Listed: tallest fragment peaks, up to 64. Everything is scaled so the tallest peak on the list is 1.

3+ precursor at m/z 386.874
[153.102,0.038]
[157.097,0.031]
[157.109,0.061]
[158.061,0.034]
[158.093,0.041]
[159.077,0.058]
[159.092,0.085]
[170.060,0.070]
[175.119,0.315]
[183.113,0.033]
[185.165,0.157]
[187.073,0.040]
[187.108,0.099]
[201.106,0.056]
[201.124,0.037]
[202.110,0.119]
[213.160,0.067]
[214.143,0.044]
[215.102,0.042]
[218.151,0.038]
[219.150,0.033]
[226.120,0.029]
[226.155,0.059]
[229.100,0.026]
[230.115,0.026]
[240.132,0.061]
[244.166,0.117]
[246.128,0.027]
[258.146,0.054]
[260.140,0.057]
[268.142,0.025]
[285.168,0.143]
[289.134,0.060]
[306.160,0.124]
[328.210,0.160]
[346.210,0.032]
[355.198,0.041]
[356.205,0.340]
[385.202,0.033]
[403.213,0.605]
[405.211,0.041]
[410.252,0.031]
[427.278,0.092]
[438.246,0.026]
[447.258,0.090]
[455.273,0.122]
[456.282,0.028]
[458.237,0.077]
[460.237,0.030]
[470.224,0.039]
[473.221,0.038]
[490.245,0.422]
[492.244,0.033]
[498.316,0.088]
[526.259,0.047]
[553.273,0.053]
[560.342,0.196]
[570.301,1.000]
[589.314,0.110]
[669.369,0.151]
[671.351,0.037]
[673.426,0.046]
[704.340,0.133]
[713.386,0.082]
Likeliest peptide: RQAVDVSPMR
Chance of being right: 99%
Calculated monoisotopic mass: 1157.5975 Da
Cleavages seen: 8 of 9
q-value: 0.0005
Measured neutral mass: 1157.600 Da
Fragment matches:
y1-H2O 157.109
y1-NH3 158.093
y1 175.119
int. VS 187.108
int. PM-CO 201.106
y3²⁺ 202.110
int. VD 215.102
int. PM 229.100
b2-NH3 268.142
b2 285.168
y2-NH3 289.134
y2 306.160
a3 328.210
b3 356.205
y3-H2O 385.202
y3 403.213
a4 427.278
b4-NH3 438.246
b4 455.273
y4-NH3 473.221
y4 490.245
b5-NH3 553.273
b5 570.301
y5 589.314
b6 669.369
y6 704.340

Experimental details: The digest was prepared with trypsin. The peptides were measured on Q Exactive.